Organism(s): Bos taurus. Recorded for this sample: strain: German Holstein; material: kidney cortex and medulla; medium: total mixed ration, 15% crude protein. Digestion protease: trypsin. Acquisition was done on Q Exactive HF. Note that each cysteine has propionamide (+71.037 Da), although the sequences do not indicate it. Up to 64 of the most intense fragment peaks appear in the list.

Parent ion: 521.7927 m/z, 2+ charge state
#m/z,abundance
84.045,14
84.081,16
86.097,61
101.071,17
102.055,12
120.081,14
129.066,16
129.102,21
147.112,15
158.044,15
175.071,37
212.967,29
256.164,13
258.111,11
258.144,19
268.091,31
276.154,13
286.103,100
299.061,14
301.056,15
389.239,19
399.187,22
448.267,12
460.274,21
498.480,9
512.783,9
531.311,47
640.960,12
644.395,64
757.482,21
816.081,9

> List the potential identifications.
[Formyl]-EQILAALEK 90%

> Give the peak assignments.
imm E-H2O at 84.045 | imm K-NH3 at 84.081 | imm L/I at 86.097 | imm Q at 101.071 | imm E at 102.055 | y1-H2O+ at 129.102 | y1+ at 147.112 | b1+ at 158.044 | internal-LAA at 256.164 | a2+ at 258.111 | y2-H2O+ at 258.144 | b2-H2O+ at 268.091 | y2+ at 276.154 | b2+ at 286.103 | y3+ at 389.239 | b3+ at 399.187 | y4+ at 460.274 | precursor-H2O++ at 512.783 | y5+ at 531.311 | y6+ at 644.395 | y7+ at 757.482

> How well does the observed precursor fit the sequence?
m/z (calc) = 521.7926; error = +0.2 ppm.